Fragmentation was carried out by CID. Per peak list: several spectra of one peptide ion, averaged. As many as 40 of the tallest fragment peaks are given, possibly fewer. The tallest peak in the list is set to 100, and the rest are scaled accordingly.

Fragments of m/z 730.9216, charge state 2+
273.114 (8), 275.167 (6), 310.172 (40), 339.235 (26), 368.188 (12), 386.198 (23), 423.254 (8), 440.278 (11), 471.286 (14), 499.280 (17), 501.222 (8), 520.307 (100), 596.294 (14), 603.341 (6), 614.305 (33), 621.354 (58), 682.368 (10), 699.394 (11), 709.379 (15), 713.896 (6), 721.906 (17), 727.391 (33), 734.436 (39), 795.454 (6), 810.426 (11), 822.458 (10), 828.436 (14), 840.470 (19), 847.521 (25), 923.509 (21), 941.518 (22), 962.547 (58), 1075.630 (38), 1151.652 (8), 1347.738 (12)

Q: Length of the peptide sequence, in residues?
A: The peptide is 13 residues long.

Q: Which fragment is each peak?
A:
mz,ion
273.114,int(GSQ)
310.172,y2+
339.235,int(PIK)
368.188,b4-H2O+
386.198,b4+
423.254,y3+
440.278,int(TPIK)
471.286,a5+
499.280,b5+
520.307,y4+
596.294,b6-H2O+
603.341,y5-H2O+
614.305,b6+
621.354,y5+
699.394,a7+
709.379,b7-H2O+
721.906,precursor-H2O++
727.391,b7+
734.436,y6+
822.458,b8-H2O+
840.470,b8+
847.521,y7+
923.509,b9-H2O+
941.518,b9+
962.547,y8+
1075.630,y9+
1151.652,b11+
1347.738,y12+

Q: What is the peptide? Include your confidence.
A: LGSQLDILTPIKY
Probability: 99%